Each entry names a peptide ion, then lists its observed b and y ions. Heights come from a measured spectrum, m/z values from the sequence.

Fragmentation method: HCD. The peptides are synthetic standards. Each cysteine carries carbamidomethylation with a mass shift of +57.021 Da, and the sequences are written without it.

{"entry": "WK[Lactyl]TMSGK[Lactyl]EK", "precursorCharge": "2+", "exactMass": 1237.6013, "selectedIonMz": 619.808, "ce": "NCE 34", "ions": [[147.113, 153, "y(1)"], [276.155, 96, "y(2)"], [387.203, 135, "b(2)"], [476.271, 81, "y(3)"], [488.250, 87, "b(3)"], [533.293, 157, "y(4)"], [620.325, 432, "y(5)"], [751.365, 233, "y(6)"], [852.413, 999, "y(7)"], [1052.529, 307, "y(8)"]]}

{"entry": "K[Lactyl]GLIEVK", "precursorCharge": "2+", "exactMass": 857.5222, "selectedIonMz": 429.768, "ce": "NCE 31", "ions": [[147.113, 850, "y(1)"], [246.181, 999, "y(2)"], [258.145, 455, "b(2)"], [301.200, 12, "y(5)^2+"], [371.229, 783, "b(3)"], [375.224, 298, "y(3)"], [484.313, 174, "b(4)"], [488.308, 368, "y(4)"], [601.392, 326, "y(5)"], [613.356, 195, "b(5)"], [658.413, 948, "y(6)"], [712.424, 44, "b(6)"]]}

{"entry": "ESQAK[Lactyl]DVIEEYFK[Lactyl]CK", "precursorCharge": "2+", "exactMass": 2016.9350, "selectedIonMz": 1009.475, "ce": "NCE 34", "ions": [[147.113, 348, "y(1)"], [345.140, 999, "b(3)"], [416.178, 916, "b(4)"], [616.294, 348, "b(5)"], [731.321, 414, "b(6)"], [830.389, 189, "b(7)"]]}

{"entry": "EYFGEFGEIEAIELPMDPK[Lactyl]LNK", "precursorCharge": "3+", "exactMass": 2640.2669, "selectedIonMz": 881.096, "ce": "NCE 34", "ions": [[147.113, 70, "y(1)"], [261.156, 71, "y(2)"], [293.113, 106, "b(2)"], [374.240, 76, "y(3)"], [497.203, 33, "b(4)"], [507.768, 206, "y(8)^2+"], [626.246, 74, "b(5)"], [671.409, 894, "y(5)"], [773.314, 49, "b(6)"], [786.436, 140, "y(6)"], [830.336, 39, "b(7)"], [917.476, 103, "y(7)"], [959.378, 171, "b(8)"], [1014.529, 999, "y(8)"], [1072.462, 118, "b(9)"], [1127.613, 101, "y(9)"], [1201.505, 95, "b(10)"], [1256.656, 80, "y(10)"], [1272.542, 153, "b(11)"], [1440.777, 23, "y(12)"]]}

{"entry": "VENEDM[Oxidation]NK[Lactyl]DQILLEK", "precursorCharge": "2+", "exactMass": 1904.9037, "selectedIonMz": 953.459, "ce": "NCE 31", "ions": [[147.113, 552, "y(1)"], [229.118, 360, "b(2)"], [276.155, 897, "y(2)"], [343.161, 149, "b(3)"], [389.239, 955, "y(3)"], [472.204, 63, "b(4)"], [502.324, 999, "y(4)"], [587.231, 37, "b(5)"], [615.408, 171, "y(5)"], [743.466, 53, "y(6)"], [782.382, 70, "y(12)^2+"], [848.309, 45, "b(7)"], [858.493, 238, "y(7)"], [1058.609, 160, "y(8)"], [1163.452, 26, "b(9)"], [1172.652, 157, "y(9)"], [1291.511, 35, "b(10)"], [1319.688, 175, "y(10)"], [1434.714, 65, "y(11)"], [1677.800, 19, "y(13)"]]}

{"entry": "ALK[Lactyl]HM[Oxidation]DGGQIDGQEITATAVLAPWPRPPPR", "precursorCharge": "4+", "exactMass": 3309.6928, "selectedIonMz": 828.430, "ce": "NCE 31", "ions": [[175.119, 189, "y(1)"], [185.128, 70, "b(2)"], [360.219, 65, "y(6)^2+"], [385.245, 60, "b(3)"], [429.256, 15, "y(11)^3+"], [466.277, 98, "y(4)"], [501.785, 85, "y(8)^2+"], [510.296, 19, "y(14)^3+"], [513.737, 145, "b(9)^2+"], [522.303, 70, "b(4)"], [537.304, 234, "y(9)^2+"], [561.267, 50, "b(15)^3+"], [593.846, 142, "y(10)^2+"], [627.793, 166, "b(11)^2+"], [643.380, 238, "y(11)^2+"], [656.304, 115, "b(12)^2+"], [669.339, 23, "b(5)"], [678.899, 432, "y(12)^2+"], [686.381, 70, "y(19)^3+"], [720.333, 23, "b(13)^2+"], [729.422, 641, "y(13)^2+"], [764.941, 514, "y(14)^2+"], [784.854, 137, "b(14)^2+"], [815.465, 999, "y(15)^2+"], [872.007, 540, "y(16)^2+"], [891.920, 57, "b(16)^2+"], [898.409, 36, "b(8)"], [905.510, 44, "y(7)"], [930.473, 22, "y(26)^3+"], [936.528, 350, "y(17)^2+"], [1000.557, 245, "y(18)^2+"], [1002.563, 65, "y(8)"], [1026.467, 167, "b(9)"], [1029.068, 293, "y(19)^2+"], [1086.582, 434, "y(20)^2+"], [1119.557, 24, "b(21)^2+"], [1139.551, 100, "b(10)"], [1143.124, 126, "y(21)^2+"], [1186.684, 5, "y(10)"], [1254.578, 75, "b(11)"], [1285.753, 21, "y(11)"], [1311.600, 40, "b(12)"], [1439.658, 86, "b(13)"], [1568.701, 22, "b(14)"], [1681.785, 15, "b(15)"]]}

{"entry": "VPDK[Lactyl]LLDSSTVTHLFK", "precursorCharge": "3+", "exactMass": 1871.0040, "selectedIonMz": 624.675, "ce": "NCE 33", "ions": [[147.113, 486, "y(1)"], [197.128, 510, "b(2)"], [294.181, 350, "y(2)"], [312.155, 122, "b(3)"], [313.181, 116, "b(5)^2+"], [323.190, 77, "y(5)^2+"], [372.724, 135, "y(6)^2+"], [407.265, 232, "y(3)"], [423.248, 80, "y(7)^2+"], [427.237, 95, "b(7)^2+"], [466.764, 93, "y(8)^2+"], [510.280, 88, "y(9)^2+"], [512.271, 365, "b(4)"], [544.324, 330, "y(4)"], [625.356, 628, "b(5)"], [645.372, 999, "y(5)"], [738.440, 191, "b(6)"], [744.440, 608, "y(6)"], [845.488, 423, "y(7)"], [853.467, 289, "b(7)"], [886.975, 119, "y(15)^2+"], [932.520, 257, "y(8)"], [1019.552, 227, "y(9)"], [1134.579, 401, "y(10)"], [1247.663, 233, "y(11)"]]}

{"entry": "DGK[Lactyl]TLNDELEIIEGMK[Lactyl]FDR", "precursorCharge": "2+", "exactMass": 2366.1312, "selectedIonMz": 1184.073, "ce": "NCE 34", "ions": [[173.056, 27, "b(2)"], [175.119, 630, "y(1)"], [290.146, 127, "y(2)"], [373.172, 900, "b(3)"], [437.214, 229, "y(3)"], [474.219, 301, "b(4)"], [587.304, 68, "b(5)"], [637.330, 312, "y(4)"], [701.346, 37, "b(6)"], [768.371, 90, "y(5)"], [816.373, 55, "b(7)"], [825.392, 895, "y(6)"], [945.416, 40, "b(8)"], [954.435, 816, "y(7)"], [1058.500, 21, "b(9)"], [1067.519, 999, "y(8)"], [1180.603, 729, "y(9)"], [1187.543, 42, "b(10)"], [1309.646, 646, "y(10)"], [1422.730, 449, "y(11)"], [1551.772, 295, "y(12)"], [1666.799, 261, "y(13)"], [1780.842, 316, "y(14)"], [1893.926, 112, "y(15)"], [1994.974, 80, "y(16)"]]}

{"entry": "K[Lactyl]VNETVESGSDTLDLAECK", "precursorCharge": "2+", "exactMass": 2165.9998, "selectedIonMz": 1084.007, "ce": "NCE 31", "ions": [[147.113, 442, "y(1)"], [300.192, 993, "b(2)"], [414.235, 999, "b(3)"], [436.186, 69, "y(3)"], [543.277, 723, "b(4)"], [552.264, 93, "b(10)^2+"], [644.325, 256, "b(5)"], [743.393, 272, "b(6)"], [774.357, 221, "b(14)^2+"], [872.436, 57, "b(7)"], [1103.521, 60, "b(10)"], [1208.546, 194, "y(11)"], [1319.596, 51, "b(12)"]]}

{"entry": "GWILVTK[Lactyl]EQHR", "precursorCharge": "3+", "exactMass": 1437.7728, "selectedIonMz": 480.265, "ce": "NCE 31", "ions": [[175.119, 497, "y(1)"], [244.108, 999, "b(2)"], [285.143, 83, "y(4)^2+"], [312.178, 161, "y(2)"], [357.192, 71, "b(3)"], [385.201, 289, "y(5)^2+"], [435.725, 520, "y(6)^2+"], [440.236, 256, "y(3)"], [470.276, 13, "b(4)"], [485.259, 427, "y(7)^2+"], [541.801, 478, "y(8)^2+"], [569.279, 208, "y(4)"], [598.343, 456, "y(9)^2+"], [691.383, 2, "y(10)^2+"], [769.395, 160, "y(5)"], [870.443, 448, "y(6)"], [870.508, 3, "b(7)"], [969.511, 222, "y(7)"], [1082.595, 4, "y(8)"]]}

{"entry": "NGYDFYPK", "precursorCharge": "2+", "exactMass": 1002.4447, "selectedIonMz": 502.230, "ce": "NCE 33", "ions": [[147.113, 243, "y(1)"], [172.072, 8, "b(2)"], [244.166, 999, "y(2)"], [407.229, 183, "y(3)"], [416.697, 14, "y(6)^2+"], [554.297, 185, "y(4)"], [669.324, 416, "y(5)"], [832.388, 105, "y(6)"], [889.409, 94, "y(7)"]]}

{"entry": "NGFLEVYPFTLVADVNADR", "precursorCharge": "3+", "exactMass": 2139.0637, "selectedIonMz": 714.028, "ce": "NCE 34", "ions": [[172.072, 118, "b(2)"], [175.119, 283, "y(1)"], [181.095, 8, "y(3)^2+"], [290.146, 24, "y(2)"], [319.140, 435, "b(3)"], [361.183, 47, "y(3)"], [432.224, 58, "b(4)"], [475.226, 175, "y(4)"], [561.267, 85, "b(5)"], [574.294, 492, "y(5)"], [659.344, 9, "y(12)^2+"], [660.335, 148, "b(6)"], [689.321, 490, "y(6)"], [740.875, 9, "y(13)^2+"], [760.358, 999, "y(7)"], [823.398, 147, "b(7)"], [859.427, 555, "y(8)"], [920.451, 31, "b(8)"], [972.511, 198, "y(9)"], [1067.520, 22, "b(9)"], [1073.559, 227, "y(10)"], [1168.567, 54, "b(10)"], [1220.627, 59, "y(11)"], [1281.651, 23, "b(11)"], [1317.680, 130, "y(12)"]]}

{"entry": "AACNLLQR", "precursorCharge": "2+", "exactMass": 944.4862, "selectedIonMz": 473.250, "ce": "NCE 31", "ions": [[143.081, 521, "b(2)"], [175.119, 727, "y(1)"], [303.112, 206, "b(3)"], [303.178, 524, "y(2)"], [402.213, 276, "y(6)^2+"], [416.262, 880, "y(3)"], [417.155, 68, "b(4)"], [437.732, 42, "y(7)^2+"], [529.346, 460, "y(4)"], [530.239, 52, "b(5)"], [643.323, 7, "b(6)"], [643.389, 999, "y(5)"], [771.382, 2, "b(7)"], [803.419, 847, "y(6)"], [874.456, 89, "y(7)"]]}